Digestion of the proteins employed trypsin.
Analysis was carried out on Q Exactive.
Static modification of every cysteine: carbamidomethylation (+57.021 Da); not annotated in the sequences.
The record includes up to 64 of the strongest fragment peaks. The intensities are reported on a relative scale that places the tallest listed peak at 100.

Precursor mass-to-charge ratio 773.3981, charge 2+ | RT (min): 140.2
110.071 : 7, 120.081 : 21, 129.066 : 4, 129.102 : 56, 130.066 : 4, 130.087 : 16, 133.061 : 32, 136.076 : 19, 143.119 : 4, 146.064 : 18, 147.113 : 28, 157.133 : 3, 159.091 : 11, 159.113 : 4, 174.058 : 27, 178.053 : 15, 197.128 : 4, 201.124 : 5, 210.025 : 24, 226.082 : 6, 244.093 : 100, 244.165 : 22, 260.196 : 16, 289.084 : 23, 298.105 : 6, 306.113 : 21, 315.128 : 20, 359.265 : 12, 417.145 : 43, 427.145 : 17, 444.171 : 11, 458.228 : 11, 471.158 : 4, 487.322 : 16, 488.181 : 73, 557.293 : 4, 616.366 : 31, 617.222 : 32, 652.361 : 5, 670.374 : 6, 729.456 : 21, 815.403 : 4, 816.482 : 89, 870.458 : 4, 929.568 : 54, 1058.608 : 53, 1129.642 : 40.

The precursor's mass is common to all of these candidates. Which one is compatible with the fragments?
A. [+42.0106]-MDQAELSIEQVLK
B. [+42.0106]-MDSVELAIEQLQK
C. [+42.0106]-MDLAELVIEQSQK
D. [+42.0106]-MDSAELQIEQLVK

Final answer: A, [+42.0106]-MDQAELSIEQVLK.

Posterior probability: 99%
Fragment ions: y1-H2O 129.102 | y1-NH3 130.087 | a1 146.064 | y1 147.113 | b1 174.058 | int(LS) 201.124 | int(DQ) 244.093 | y2 260.196 | b2 289.084 | int(DQA) 315.128 | y3 359.265 | b3 417.145 | int(DQAE) 444.171 | b4-NH3 471.158 | y4 487.322 | b4 488.181 | y5 616.366 | b5 617.222 | y6 729.456 | y7 816.482 | y8 929.568 | y9 1058.608 | y10 1129.642